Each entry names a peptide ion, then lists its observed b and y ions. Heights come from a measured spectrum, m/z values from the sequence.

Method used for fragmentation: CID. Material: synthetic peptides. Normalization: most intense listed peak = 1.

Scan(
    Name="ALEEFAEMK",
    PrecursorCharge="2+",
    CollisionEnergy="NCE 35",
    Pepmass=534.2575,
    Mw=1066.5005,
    Mz=[185.128, 278.153, 314.171, 407.196, 442.197, 443.214, 478.233, 498.739, 590.282, 625.301, 661.319, 754.344, 790.362, 883.387, 921.402],
    y=[0.20, 0.10, 0.07, 0.15, 0.12, 0.10, 0.13, 0.07, 0.06, 0.19, 0.12, 0.33, 0.09, 1.00, 0.07],
    ion=["b2", "y2", "b3", "y3", "y7^2", "b4", "y4", "y8^2", "b5", "y5", "b6", "y6", "b7", "y7", "b8"]
)

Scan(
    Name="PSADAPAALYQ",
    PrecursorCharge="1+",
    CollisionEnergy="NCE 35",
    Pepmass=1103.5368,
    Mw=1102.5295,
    Mz=[371.156, 423.224, 442.193, 494.261, 539.246, 565.298, 610.283, 662.351, 681.320, 733.388, 794.404, 848.415, 919.452, 957.468],
    y=[0.11, 0.02, 0.08, 0.02, 0.14, 0.04, 0.19, 0.85, 0.29, 0.33, 0.76, 0.02, 0.04, 1.00],
    ion=["b4", "y3", "b5", "y4", "b6", "y5", "b7", "y6", "b8", "y7", "b9", "y8", "y9", "b10"]
)

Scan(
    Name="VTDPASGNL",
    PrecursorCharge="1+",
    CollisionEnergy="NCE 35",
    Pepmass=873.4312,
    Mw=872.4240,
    Mz=[390.198, 461.235, 484.240, 558.288, 571.272, 628.294, 673.315, 742.337, 774.363],
    y=[0.03, 0.02, 0.16, 1.00, 0.18, 0.25, 0.35, 0.82, 0.04],
    ion=["y4", "y5", "b5", "y6", "b6", "b7", "y7", "b8", "y8"]
)

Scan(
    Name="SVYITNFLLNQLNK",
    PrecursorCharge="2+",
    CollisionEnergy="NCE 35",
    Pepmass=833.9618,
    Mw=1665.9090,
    Mz=[261.156, 350.171, 374.240, 463.255, 502.298, 564.303, 616.341, 659.380, 678.346, 729.425, 740.912, 790.446, 825.414, 842.509, 938.498, 989.578, 1051.582, 1103.621, 1165.625, 1204.668, 1293.684, 1317.753, 1406.768, 1480.816, 1520.811],
    y=[0.13, 0.15, 0.15, 0.10, 0.26, 0.10, 1.00, 0.04, 0.06, 0.60, 0.61, 0.07, 0.50, 0.47, 0.19, 0.31, 0.31, 0.33, 0.19, 0.53, 0.19, 0.14, 0.35, 0.06, 0.19],
    ion=["y2", "b3", "y3", "b4", "y4", "b5", "y5", "y11^2", "b6", "y6", "y12^2", "y13^2", "b7", "y7", "b8", "y8", "b9", "y9", "b10", "y10", "b11", "y11", "b12", "y12", "b13"]
)

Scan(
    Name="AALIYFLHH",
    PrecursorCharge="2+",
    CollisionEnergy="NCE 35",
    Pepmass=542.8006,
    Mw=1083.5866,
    Mz=[156.077, 256.166, 277.148, 293.136, 358.679, 369.250, 406.220, 415.221, 471.763, 507.282, 532.313, 553.288, 679.381, 716.352, 792.465, 829.436, 929.524, 942.520],
    y=[0.01, 0.28, 0.01, 0.03, 0.02, 0.11, 0.08, 0.11, 0.45, 0.08, 0.04, 0.21, 0.05, 1.00, 0.04, 0.30, 0.09, 0.05],
    ion=["y1", "b3", "y4^2", "y2", "y5^2", "b4", "y3", "y6^2", "y7^2", "y8^2", "b5", "y4", "b6", "y5", "b7", "y6", "b8", "y7"]
)

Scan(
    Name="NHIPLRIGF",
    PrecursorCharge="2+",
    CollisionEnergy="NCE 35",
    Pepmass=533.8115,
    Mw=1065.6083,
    Mz=[166.086, 223.108, 252.109, 365.193, 366.219, 422.761, 451.272, 476.790, 492.293, 575.330, 702.430, 731.431, 815.514, 901.537],
    y=[0.03, 0.01, 0.35, 0.57, 0.09, 0.03, 0.13, 0.02, 0.02, 0.02, 1.00, 0.02, 0.25, 0.02],
    ion=["y1", "y2", "b2", "b3", "b6^2", "b7^2", "b8^2", "y8^2", "y4", "b5", "y6", "b6", "y7", "b8"]
)

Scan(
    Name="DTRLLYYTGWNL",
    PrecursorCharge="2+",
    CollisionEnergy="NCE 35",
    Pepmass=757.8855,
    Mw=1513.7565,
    Mz=[246.145, 373.183, 381.711, 432.224, 463.243, 486.267, 489.246, 513.766, 542.277, 590.293, 599.351, 635.317, 649.848, 692.338, 700.372, 753.357, 762.414, 916.420, 925.478, 1026.526, 1029.504, 1083.547, 1142.588, 1269.626, 1298.689, 1383.669],
    y=[0.16, 0.06, 0.01, 0.08, 0.02, 0.12, 0.15, 0.08, 0.07, 0.50, 1.00, 0.33, 0.13, 0.96, 0.19, 0.03, 0.20, 0.59, 0.75, 0.65, 0.07, 0.19, 0.06, 0.46, 0.03, 0.02],
    ion=["y2", "b3", "b6^2", "y3", "b7^2", "b4", "y4", "b8^2", "b9^2", "y5", "b5", "b10^2", "y10^2", "b11^2", "y11^2", "y6", "b6", "y7", "b7", "b8", "y8", "b9", "y9", "b10", "y10", "b11"]
)

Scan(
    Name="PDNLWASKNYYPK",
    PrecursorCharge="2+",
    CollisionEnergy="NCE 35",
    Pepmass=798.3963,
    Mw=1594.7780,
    Mz=[244.166, 327.130, 406.719, 407.229, 440.214, 450.235, 456.732, 485.753, 513.754, 570.292, 578.793, 595.285, 626.293, 635.335, 676.817, 684.335, 692.356, 697.330, 725.344, 749.870, 784.362, 812.430, 899.462, 912.457, 970.499, 1026.500, 1156.579, 1189.564, 1269.663, 1352.627, 1383.706, 1449.680],
    y=[0.20, 0.22, 0.01, 0.13, 0.20, 0.03, 0.04, 0.04, 0.03, 0.07, 0.06, 0.04, 0.20, 0.13, 0.06, 0.35, 1.00, 0.26, 0.10, 0.23, 0.10, 0.10, 0.49, 0.09, 0.85, 0.06, 0.59, 0.23, 0.07, 0.85, 0.03, 0.01],
    ion=["y2", "b3", "y6^2", "y3", "b4", "y7^2", "b8^2", "y8^2", "b9^2", "y4", "y9^2", "b10^2", "b5", "y10^2", "b11^2", "y5", "y11^2", "b6", "b12^2", "y12^2", "b7", "y6", "y7", "b8", "y8", "b9", "y9", "b10", "y10", "b11", "y11", "b12"]
)

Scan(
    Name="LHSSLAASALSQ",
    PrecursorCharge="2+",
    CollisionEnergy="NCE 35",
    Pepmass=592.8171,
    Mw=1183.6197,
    Mz=[234.108, 251.150, 347.193, 384.206, 418.230, 419.725, 425.214, 476.267, 505.262, 519.783, 536.275, 538.298, 576.299, 609.336, 647.336, 680.373, 760.420, 767.405, 838.442, 934.484, 951.526, 1038.558],
    y=[0.36, 0.04, 0.13, 0.01, 0.13, 0.09, 0.02, 0.14, 0.33, 0.26, 0.05, 0.13, 0.24, 0.18, 0.10, 0.41, 0.03, 0.22, 0.30, 0.04, 1.00, 0.58],
    ion=["y2", "b2", "y3", "b8^2", "y4", "b9^2", "b4", "b10^2", "y5", "b11^2", "y11^2", "b5", "y6", "b6", "y7", "b7", "y8", "b8", "b9", "y10", "b10", "b11"]
)